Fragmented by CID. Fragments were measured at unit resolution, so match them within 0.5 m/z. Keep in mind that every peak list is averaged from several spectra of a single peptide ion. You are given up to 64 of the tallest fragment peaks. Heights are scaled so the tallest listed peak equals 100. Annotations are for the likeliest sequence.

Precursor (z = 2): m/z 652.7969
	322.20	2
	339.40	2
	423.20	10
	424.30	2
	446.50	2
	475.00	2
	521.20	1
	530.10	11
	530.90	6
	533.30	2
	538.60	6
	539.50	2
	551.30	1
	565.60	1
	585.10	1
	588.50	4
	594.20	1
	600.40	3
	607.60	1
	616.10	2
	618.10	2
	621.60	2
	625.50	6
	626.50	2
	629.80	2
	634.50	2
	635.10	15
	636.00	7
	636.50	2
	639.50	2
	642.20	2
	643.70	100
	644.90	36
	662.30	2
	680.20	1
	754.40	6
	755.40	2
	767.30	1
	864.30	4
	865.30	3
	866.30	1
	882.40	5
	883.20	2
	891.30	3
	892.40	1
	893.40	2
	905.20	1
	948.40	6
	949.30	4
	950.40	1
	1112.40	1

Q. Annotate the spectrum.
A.
423.20: y(3)
625.50: y(5)
754.40: y(6)
891.30: y(7)
948.40: y(8)
475.00: y(8)++
588.50: y(10)++
882.40: b(8)
530.10: y(9)-H2O++
533.30: b(5)-H2O
662.30: b(6)-H2O
864.30: b(8)-H2O
643.70: parent-H2O++
424.30: y(3) iso1
626.50: y(5) iso1
755.40: y(6) iso1
892.40: y(7) iso1
949.30: y(8) iso1

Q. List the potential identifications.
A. EVQGHESDTFR (0.99)

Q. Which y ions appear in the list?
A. y3, y5, y6, y7, y8 and y10.